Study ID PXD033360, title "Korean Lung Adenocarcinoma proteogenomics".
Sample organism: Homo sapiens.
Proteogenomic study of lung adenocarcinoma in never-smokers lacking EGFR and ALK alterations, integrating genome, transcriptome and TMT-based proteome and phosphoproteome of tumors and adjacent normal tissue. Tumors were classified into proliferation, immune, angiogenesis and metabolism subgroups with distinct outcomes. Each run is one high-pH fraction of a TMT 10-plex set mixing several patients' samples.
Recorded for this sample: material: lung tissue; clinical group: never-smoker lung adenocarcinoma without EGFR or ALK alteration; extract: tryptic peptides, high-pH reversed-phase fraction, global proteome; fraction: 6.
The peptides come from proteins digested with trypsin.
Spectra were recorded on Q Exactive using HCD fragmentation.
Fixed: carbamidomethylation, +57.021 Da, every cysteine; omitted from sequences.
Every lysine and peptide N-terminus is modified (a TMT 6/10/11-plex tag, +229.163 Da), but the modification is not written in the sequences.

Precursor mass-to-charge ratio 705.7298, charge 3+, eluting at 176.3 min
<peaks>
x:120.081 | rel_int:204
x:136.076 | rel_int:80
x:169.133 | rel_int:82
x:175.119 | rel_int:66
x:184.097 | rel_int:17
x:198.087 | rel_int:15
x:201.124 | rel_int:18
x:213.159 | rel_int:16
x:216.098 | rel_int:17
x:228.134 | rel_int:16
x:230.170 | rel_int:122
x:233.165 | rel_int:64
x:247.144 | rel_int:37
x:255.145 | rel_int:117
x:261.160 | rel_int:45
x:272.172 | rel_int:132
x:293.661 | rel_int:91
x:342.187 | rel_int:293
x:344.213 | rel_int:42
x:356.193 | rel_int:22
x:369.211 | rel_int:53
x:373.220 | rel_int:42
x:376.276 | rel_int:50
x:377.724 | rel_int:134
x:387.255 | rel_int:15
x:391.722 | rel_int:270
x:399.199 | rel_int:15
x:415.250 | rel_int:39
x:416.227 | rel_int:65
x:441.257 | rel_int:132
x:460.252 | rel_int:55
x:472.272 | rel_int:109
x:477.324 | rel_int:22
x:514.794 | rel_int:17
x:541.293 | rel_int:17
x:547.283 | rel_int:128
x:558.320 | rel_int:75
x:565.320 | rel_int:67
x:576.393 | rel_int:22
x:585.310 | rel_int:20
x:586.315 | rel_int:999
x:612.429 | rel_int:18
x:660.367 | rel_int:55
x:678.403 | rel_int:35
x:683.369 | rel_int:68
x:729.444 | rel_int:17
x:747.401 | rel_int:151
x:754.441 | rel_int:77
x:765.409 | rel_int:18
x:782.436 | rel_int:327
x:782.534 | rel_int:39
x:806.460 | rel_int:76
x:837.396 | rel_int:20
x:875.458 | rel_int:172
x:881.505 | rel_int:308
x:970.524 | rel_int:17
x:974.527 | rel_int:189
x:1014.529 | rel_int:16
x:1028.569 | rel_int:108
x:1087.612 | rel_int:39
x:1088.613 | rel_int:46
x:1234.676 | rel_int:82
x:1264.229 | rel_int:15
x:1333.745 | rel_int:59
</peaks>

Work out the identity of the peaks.
  175.119 y1 +R
  272.172 y2 +P
  373.220 y3 +T
  460.252 y4 +S
  547.283 y5 +S
  660.367 y6 +L
  747.401 y7 +S
  875.458 y8 +Q
  974.527 y9 +V
  1087.612 y10 +I
  1234.676 y11 +F
  1333.745 y12 +V
  344.213 b1 +N
  415.250 b2 +A
  472.272 b3 +G
  586.315 b4 +N
  683.369 b5 +P
  782.436 b6 +V
  881.505 b7 +V
  1028.569 b8 +F
  255.145 y2-NH3
  356.193 y3-NH3
  765.409 b6-NH3
  387.255 a2
  558.320 a4
  754.441 a6
  198.087 int. QS-H2O
  201.124 int. SL
  213.159 int. IV
  216.098 int. QS
  228.134 int. VQ
  233.165 int. FI-CO
  247.144 int. VF
  261.160 int. FI
  120.081 immonium F
  230.170 whole tag
  1088.613 y10 M+1

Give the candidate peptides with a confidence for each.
{"NAGNPVVFIVQSLSSTPR": "very strong"}